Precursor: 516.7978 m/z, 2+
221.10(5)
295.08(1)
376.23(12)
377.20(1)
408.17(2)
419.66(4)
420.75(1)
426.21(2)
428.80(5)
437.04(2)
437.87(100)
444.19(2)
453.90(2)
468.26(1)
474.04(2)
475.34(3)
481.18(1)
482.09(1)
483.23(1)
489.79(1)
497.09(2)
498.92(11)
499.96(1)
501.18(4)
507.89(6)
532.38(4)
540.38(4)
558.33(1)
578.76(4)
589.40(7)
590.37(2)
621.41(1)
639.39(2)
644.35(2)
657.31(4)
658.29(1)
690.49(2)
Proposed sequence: SAPSTGGVK(tmt)
Reliability: 99%
Other possibilities: -
Modifications: a TMT 6/10/11-plex tag on K9
Error: -0.4 ppm
Bond coverage: 6 of 8
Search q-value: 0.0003
Protein match: Histone H3.3 (H3-3A, P84243)
Organism: Homo sapiens
Measured neutral mass: 1031.581 Da
Order taken from the database: S1-A2, P3-S4
Labelled peaks:
- y1, 376.23
- y1 isotope, 377.20
- b5-H2O, 426.21
- y7-H2O 2+, 428.80
- y7 2+, 437.87
- y2, 475.34
- b6, 501.18
- parent-H2O 2+, 507.89
- y3, 532.38
- b7-H2O, 540.38
- y4, 589.40
- y4 isotope, 590.37
- b8, 657.31
- b8 isotope, 658.29
- y5, 690.49

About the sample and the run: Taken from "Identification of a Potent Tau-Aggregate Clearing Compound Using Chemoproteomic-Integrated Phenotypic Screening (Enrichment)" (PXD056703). Organism: Homo sapiens. Protein cleavage by trypsin. Fragment spectra were generated by CID and measured on Orbitrap Fusion Lumos. Fragment masses are of low resolution, good to about 0.5 m/z.